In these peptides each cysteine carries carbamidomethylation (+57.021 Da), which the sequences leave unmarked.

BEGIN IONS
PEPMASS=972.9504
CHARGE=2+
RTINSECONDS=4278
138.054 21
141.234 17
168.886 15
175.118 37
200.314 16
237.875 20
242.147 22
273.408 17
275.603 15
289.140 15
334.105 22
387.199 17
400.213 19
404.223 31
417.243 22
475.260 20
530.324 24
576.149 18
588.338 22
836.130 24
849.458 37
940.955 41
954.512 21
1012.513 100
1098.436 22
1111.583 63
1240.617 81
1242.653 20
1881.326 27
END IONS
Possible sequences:
1) AM[Oxidation]DENKEVYNFLASAAR | 90%
Modifications: oxidation on M2 | Calculated monoisotopic mass: 1943.9047 Da | Mass error: -9.5 ppm | Matched intensity: 57% | Bonds covered: 9 of 16 | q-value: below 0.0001 | Protein match: Aconitate hydratase A (acnA, A0A0K2G845) | Protein's organism: Nitrospira moscoviensis
Annotated peaks: y1 at 175.12 | b3 at 334.11 | y4-NH3 at 387.20 | y4 at 404.22 | y5 at 475.26 | y6 at 588.34 | y8 at 849.46 | p-CH4SO++ at 940.96 | y9 at 1012.51 | y10 at 1111.58 | y11 at 1240.62

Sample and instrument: The sample under study is from Nitrospira moscoviensis. Sample details: run type: fraction series; strain: M-1; genome: NZ_CP011801.1; material: cells; medium: NOB mineral salts medium with nitrite; setting: membrane bioreactor, steady state; extract: soluble protein fraction, high pH reversed-phase fractionated; fraction: high pH fraction 6. Protease for the digest: trypsin. Spectra were acquired on Q Exactive.